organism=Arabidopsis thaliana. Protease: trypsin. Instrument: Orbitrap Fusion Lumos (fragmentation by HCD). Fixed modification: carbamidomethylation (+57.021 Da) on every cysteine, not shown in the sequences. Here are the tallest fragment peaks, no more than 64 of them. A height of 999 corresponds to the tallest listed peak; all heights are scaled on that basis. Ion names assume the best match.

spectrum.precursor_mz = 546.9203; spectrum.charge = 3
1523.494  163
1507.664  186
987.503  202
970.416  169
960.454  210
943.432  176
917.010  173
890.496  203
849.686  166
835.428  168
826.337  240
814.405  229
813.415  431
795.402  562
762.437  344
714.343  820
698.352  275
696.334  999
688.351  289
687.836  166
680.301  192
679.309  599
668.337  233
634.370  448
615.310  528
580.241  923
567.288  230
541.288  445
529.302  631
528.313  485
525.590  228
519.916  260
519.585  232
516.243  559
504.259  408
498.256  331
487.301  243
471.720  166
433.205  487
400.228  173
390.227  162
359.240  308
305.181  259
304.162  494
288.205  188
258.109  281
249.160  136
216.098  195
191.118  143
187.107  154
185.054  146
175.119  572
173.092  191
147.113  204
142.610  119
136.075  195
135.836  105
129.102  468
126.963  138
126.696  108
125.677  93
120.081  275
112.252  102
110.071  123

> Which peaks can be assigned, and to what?
173.092 -> a2, 175.119 -> y1, 304.162 -> y2, 433.205 -> y3, 471.720 -> b8-H2O++, 516.243 -> y4-CH4SO, 525.590 -> prec-CH4SO+++, 567.288 -> b5-H2O, 580.241 -> y4, 615.310 -> y5-CH4SO, 679.309 -> y5, 696.334 -> b6-H2O, 714.343 -> b6, 795.402 -> b7-H2O, 813.415 -> b7, 826.337 -> y6, 943.432 -> b8-NH3, 960.454 -> b8

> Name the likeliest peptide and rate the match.
EALRDEVM[+15.9949]VM[+15.9949]EER (secure, 99%)

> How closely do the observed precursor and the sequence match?
The m/z should be 546.9202 in theory, so the error is +0.1 ppm.

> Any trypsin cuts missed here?
missed=1; after R4.

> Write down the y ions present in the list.
y1, y2, y3, y4, y5 and y6.